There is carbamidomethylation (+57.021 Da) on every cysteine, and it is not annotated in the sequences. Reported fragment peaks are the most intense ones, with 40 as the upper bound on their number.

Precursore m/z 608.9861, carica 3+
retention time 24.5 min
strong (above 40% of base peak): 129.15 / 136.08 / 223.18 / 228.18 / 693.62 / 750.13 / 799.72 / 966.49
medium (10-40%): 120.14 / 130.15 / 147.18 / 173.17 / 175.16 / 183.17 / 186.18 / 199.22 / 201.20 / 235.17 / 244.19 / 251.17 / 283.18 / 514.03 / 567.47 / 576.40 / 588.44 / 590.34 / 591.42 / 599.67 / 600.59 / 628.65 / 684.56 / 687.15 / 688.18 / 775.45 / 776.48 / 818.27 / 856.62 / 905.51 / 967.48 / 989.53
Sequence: LNVLEDDLDKTHKER
Reliability: high
PTMs: none
Calculated monoisotopic mass: 1823.9377 Da
Intensity explained: 25%
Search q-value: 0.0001
Stretches of unproven order: E5-D7, L8-E14
Assignments: 175.16 = y1, 514.03 = y8 2+, 693.62 = y11 2+, 750.13 = y12 2+, 799.72 = y13 2+, 856.62 = y14 2+, 228.18 = b2, 684.56 = b6 or y11-H2O 2+

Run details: The sample was prepared from Exaiptasia diaphana. Recorded for this sample: material: host tissue fraction (symbionts removed). For digestion, trypsin was used. Peptides were fragmented with HCD and the spectra were recorded on Orbitrap Fusion Lumos. Fragments were measured at unit resolution, so match them within 0.5 m/z.